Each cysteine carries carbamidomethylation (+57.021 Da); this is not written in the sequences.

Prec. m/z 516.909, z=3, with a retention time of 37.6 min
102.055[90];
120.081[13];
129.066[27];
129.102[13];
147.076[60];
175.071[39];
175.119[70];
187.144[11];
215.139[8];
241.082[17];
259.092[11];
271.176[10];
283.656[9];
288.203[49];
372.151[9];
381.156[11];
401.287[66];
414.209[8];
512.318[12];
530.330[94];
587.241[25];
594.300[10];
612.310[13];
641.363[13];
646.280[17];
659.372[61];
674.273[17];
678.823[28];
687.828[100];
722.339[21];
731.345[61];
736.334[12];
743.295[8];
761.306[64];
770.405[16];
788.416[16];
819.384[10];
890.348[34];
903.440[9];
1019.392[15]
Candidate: SSGREEDEEELLR, probability 0.99
Mods: none
Monoisotopic mass: 1547.7063 Da
Bonds covered: 9 of 12
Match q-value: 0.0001
Stretches of unproven order: G3-E6
Identified fragments: Imm-E (102.055), a2 (147.076), b2 (175.071), y1 (175.119), int EE-H2O (241.082), int EE (259.092), y2-NH3 (271.176), y2 (288.203), b7-H2O²⁺ (372.151), b7²⁺ (381.156), y3 (401.287), y4-H2O (512.318), y4 (530.330), y5-H2O (641.363), b6 (646.280), y5 (659.372), y11-H2O²⁺ (678.823), y11²⁺ (687.828), y12-H2O²⁺ (722.339), y12²⁺ (731.345), b7-H2O (743.295), b7 (761.306), y6-H2O (770.405), y6 (788.416), b8 (890.348), y7 (903.440), b9 (1019.392)

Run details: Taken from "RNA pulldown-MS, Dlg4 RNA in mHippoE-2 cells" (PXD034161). Species of origin: Mus musculus. The study seeks RNA-binding proteins that prefer m6A-modified RNA, using a biotinylated RNA bait from a known m6A site in the Dlg4 (PSD-95) mRNA 3'-UTR. Lysates of a mouse hippocampal cell line were pulled down with m6A-RNA, unmodified A-RNA or no RNA, and the eluates were compared by proteomics. The sample: strain: mHippoE-2; material: hippocampal cell line lysate; extract: RNA pulldown, streptavidin-agarose, biotin elution. Enzyme: trypsin. The data come from Q Exactive HF.